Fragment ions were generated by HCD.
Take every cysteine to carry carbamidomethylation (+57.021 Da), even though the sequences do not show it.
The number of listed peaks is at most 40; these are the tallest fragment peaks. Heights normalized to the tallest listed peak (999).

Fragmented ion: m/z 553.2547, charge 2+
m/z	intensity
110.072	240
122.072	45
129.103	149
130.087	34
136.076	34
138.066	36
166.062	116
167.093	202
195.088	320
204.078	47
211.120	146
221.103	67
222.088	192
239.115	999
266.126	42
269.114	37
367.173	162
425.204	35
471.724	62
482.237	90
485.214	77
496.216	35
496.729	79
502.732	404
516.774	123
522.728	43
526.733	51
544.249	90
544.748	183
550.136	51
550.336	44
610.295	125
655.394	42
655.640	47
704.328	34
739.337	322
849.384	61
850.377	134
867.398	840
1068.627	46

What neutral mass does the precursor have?
Using (m/z − 1.00728) × 2, the mass is 1104.495 Da.

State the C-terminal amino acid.
Tyrosine, Y.

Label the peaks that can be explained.
269.114  y2 +SY
482.237  y4 +GR
610.295  y5 +Q
739.337  y6 +E
867.398  y7 +Q
502.732  y8^2+ +H
239.115  b2 +TH
367.173  b3 +Q
496.216  b4 +E
849.384  y7-H2O
850.377  y7-NH3
221.103  b2-H2O
211.120  a2
544.249  prec-H2O^2+
544.748  prec-NH3^2+
266.126  internal HQ
110.072  imm. H
136.076  imm. Y

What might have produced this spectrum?
* THQEQGRSY, 99%

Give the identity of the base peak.
m/z 239.115 represents b2, namely the first 2 residues (TH), charge 1+.